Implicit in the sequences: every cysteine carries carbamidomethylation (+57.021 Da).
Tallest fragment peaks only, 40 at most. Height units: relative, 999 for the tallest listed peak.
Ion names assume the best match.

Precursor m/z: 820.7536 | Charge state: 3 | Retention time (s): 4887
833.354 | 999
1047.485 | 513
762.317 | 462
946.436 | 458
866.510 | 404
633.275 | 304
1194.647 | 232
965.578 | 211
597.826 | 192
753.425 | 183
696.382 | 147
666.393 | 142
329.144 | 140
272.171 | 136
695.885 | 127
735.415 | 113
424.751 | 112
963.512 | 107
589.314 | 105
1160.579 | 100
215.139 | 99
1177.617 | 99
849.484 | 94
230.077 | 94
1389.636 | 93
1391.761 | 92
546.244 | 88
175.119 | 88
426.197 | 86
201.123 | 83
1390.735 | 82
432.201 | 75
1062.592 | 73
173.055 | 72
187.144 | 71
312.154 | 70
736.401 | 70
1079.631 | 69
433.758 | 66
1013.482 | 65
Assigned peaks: y1 = 175.119, y2 = 272.171, y3 = 432.201, y4 = 546.244, y5 = 633.275, y6 = 762.317, y7 = 833.354, y8 = 946.436, y9 = 1047.485, y10 = 1160.579, y12 = 1389.636, internal-LT-CO = 187.144, internal-LS = 201.123, internal-LT = 215.139, internal-ND = 230.077, internal-VND = 329.144
Ranked matches:
- [Acetyl]-M[Oxidation]RDVVLSIVNDLTIAESNCPR [90%]
Elemental formula: C102H174N30O36S2 | Theoretical neutral mass: 2459.2148 Da | Cleavages seen: 11 of 20 | Source protein: Collagen alpha-3(VI) chain (COL6A3, P12111) | Neutral mass: 2459.239 Da

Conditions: Sample source (organism): Homo sapiens. Sample details: material: lung tissue; clinical group: lung adenocarcinoma tumor; method: nanoLC-MS/MS, Q Exactive Plus, data-dependent, label-free. The protein sample was treated with trypsin for digestion. Tandem mass spectra were obtained by HCD.